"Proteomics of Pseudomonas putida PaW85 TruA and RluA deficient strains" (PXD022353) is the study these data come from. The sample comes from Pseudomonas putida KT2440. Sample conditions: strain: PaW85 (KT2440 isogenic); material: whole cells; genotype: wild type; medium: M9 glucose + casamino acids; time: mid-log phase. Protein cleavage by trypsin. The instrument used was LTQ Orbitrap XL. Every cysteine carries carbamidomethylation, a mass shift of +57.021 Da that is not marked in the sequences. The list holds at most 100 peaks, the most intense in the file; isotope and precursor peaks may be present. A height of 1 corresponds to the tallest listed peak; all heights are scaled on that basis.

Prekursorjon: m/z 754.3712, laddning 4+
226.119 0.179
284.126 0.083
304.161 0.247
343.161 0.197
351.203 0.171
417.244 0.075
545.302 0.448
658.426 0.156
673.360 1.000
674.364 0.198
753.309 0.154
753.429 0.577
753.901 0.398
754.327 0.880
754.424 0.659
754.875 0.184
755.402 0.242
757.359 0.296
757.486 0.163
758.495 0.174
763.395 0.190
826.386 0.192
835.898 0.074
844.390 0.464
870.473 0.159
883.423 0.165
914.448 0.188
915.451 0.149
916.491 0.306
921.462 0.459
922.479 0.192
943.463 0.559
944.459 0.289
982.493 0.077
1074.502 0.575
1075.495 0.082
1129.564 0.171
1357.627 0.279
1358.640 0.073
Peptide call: ARDLWDSVMINDLKYYDGSVQQIER
Assignment confidence: good
Lower-ranked matches: none
Modifications: none | Elemental formula: C132H204N36O43S | Error: -1.5 ppm | Intensity explained: 50% | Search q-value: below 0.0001 | Taxon: Pseudomonas putida | Neutral mass: 3013.456 Da | Order not fixed by the main ion series: A1-D6, N11-K14, Y15-D17, G18-V20, E24-R25
Labelled peaks: 304.161 = y2 | 343.161 = internal IND | 417.244 = y3 | 545.302 = y4 | 673.360 = y5 | 674.364 = y5 isotope | 757.359 = b6 | 826.386 = b7-H2O | 844.390 = b7 | 914.448 = y15++ | 916.491 = y8 | 943.463 = b8 | 944.459 = b8 isotope | 1074.502 = b9 | 1129.564 = y19++ | 1357.627 = y11 | 1358.640 = y11 isotope